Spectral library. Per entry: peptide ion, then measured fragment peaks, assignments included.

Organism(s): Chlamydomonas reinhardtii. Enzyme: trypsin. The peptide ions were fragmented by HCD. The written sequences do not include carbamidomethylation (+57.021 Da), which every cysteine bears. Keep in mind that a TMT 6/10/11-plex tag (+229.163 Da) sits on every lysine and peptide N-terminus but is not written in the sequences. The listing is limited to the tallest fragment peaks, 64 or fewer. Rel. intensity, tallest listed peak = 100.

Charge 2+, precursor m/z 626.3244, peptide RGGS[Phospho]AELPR
[110.071,4], [112.087,5] <imm R-NH3>, [115.086,4], [140.081,2], [158.092,2] <y1-NH3>, [158.129,1],
[173.148,1], [175.118,15] <y1>, [176.159,2], [212.138,6], [225.042,4], [227.038,1],
[230.169,9] <intact tag>, [239.094,6], [241.092,1], [254.160,2] <y2-H2O>, [255.144,14] <y2-NH3>, [272.170,11] <y2>,
[299.060,1], [344.247,6], [356.211,1], [371.211,1], [385.210,6] <b6-H3PO4++>, [385.253,12] <y3>,
[386.270,2] <b1>, [434.198,1] <b6++>, [441.751,1] <b7-H3PO4++>, [457.259,3], [489.757,1], [498.767,3],
[500.306,1], [514.298,1] <y4>, [547.318,3], [556.320,6], [559.815,4], [562.327,1],
[563.337,3], [568.327,6], [568.819,40], [577.332,100] <precursor-H3PO4++>, [585.333,3] <y5>, [586.337,36],
[616.339,2], [741.419,3], [752.384,5], [768.396,7] <y8-H3PO4>, [769.411,14] <b6-H3PO4>, [786.408,2],
[787.423,5], [854.502,5], [865.469,2], [882.497,7] <b7-H3PO4>, [900.502,1], [978.504,1],
[979.505,3], [996.530,3], [997.553,4], [1014.587,3], [1024.528,1], [1025.531,1]
Conf.: almost certain

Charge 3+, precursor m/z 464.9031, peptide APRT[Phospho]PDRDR
[112.087,25] <imm R-NH3>, [115.086,21], [157.108,12] <y1-H2O>, [158.091,7] <y1-NH3>, [175.118,70] <y1>, [230.169,16] <intact tag>,
[237.134,8], [255.108,14], [272.134,9] <y2-H2O>, [273.211,11] <a1>, [277.683,40] <b3++>, [286.689,9],
[301.206,52] <b1>, [305.205,6], [314.209,28], [319.202,52] <b4-H3PO4++>, [329.665,11] <y5++>, [356.214,9],
[368.187,7] <b4++>, [380.209,21], [386.213,13], [397.555,6], [398.256,10] <b2>, [403.559,20],
[406.228,9], [411.562,8], [411.891,9], [412.232,57], [415.285,7], [417.235,8],
[417.569,8], [418.235,100], [420.564,33], [425.241,8] <b6-H3PO4++>, [426.239,33], [426.567,76],
[428.235,7] <y3-H2O>, [432.242,43] <precursor-H3PO4+++>, [434.247,27], [474.282,6], [484.213,10] <int PDRD>, [489.247,7],
[491.285,8], [501.239,8], [511.804,9], [512.298,8], [512.339,9], [525.307,7],
[537.333,14] <b3-NH3>, [539.787,6], [548.286,11], [549.291,12], [552.291,9], [560.800,11] <b8-H3PO4++>,
[561.295,16], [569.808,12], [570.324,15], [580.281,8], [598.292,23], [623.286,7],
[637.396,6] <b4-H3PO4>, [638.378,8], [640.314,8] <y5-H2O>, [699.341,6]
Conf.: almost certain

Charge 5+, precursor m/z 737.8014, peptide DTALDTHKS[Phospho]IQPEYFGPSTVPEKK
[110.071,19] <imm H>, [112.087,5], [120.081,16] <imm F>, [136.076,13] <imm Y>, [155.081,6] <int GP>, [169.097,6],
[175.119,9], [199.108,8] <int PE-CO>, [227.102,22] <int PE>, [230.170,37] <intact tag>, [248.180,15], [268.129,7],
[345.197,6] <b1>, [376.275,18] <y1>, [390.165,15] <int PEY>, [447.590,8] <b8+++>, [470.597,30], [479.816,11],
[480.317,100] <y4++>, [498.960,15], [508.292,21], [517.280,8] <b3>, [529.851,17] <y5++>, [541.646,6],
[546.625,7], [550.978,32], [556.981,5], [580.376,15] <y6++>, [583.636,21] <b11+++>, [617.011,5],
[623.892,15] <y7++>, [626.343,19], [630.364,6] <b4>, [659.001,11] <b13+++>, [670.882,12] <b8++>, [671.367,6],
[672.418,49] <y8++>, [680.697,6], [688.870,29], [694.998,6], [698.996,6], [700.928,51] <y9++>,
[705.015,12], [705.394,15] <b9-H3PO4++>, [713.355,6] <b14+++>, [745.392,45] <b5>, [747.935,8], [761.933,20] <b10-H3PO4++>,
[774.463,28] <y10++>, [802.503,8], [804.512,6], [811.966,9], [825.963,43] <b11-H3PO4++>, [834.970,6],
[846.439,9] <b6>, [855.994,13] <y11++>, [874.951,11] <b11++>, [939.009,9] <b13-H3PO4++>, [958.624,5], [959.627,59] <y4>,
[969.041,13] <y13++>, [1020.547,5] <b14-H3PO4++>, [1055.599,7], [1058.697,6] <y5>
Conf.: almost certain